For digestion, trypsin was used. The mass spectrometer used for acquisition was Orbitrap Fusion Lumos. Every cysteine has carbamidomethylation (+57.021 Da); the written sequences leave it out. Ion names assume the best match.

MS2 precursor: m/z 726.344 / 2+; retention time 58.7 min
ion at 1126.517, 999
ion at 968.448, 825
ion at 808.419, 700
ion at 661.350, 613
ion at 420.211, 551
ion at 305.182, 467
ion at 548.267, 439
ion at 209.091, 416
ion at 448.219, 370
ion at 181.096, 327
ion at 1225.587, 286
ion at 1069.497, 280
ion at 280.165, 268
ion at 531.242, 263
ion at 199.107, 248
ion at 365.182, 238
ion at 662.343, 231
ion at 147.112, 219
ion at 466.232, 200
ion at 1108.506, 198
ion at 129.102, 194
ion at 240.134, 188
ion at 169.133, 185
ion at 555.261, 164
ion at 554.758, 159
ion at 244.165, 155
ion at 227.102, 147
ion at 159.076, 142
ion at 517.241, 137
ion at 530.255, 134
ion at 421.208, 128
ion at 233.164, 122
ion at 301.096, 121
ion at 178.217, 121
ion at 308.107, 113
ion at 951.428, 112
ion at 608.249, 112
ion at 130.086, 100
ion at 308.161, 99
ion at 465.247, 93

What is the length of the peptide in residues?
Its length is 13 residues.

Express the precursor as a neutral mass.
Computed: 1450.673 Da. Method: (m/z − 1.00728) × 2.

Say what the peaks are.
1126.517 -> y(10), 968.448 -> y(8), 808.419 -> y(7), 661.350 -> y(6), 420.211 -> y(4), 305.182 -> y(3), 548.267 -> y(5), 209.091 -> b(2)-H2O, 1225.587 -> y(11), 1069.497 -> y(9), 531.242 -> y(5)-NH3, 199.107 -> a(2), 365.182 -> b(4)-H2O, 147.112 -> y(1), 466.232 -> b(5)-H2O, 1108.506 -> y(10)-H2O, 129.102 -> y(1)-H2O, 555.261 -> y(10)-H2O++ M+1, 554.758 -> y(10)-H2O++, 227.102 -> b(2), 159.076 -> internal GT, 530.255 -> y(5)-H2O, 308.107 -> internal CF, 951.428 -> y(8)-NH3, 130.086 -> y(1)-NH3, 308.161 -> b(3)-H2O

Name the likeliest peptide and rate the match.
#1 EPVGTCFLQDGTK | 0.99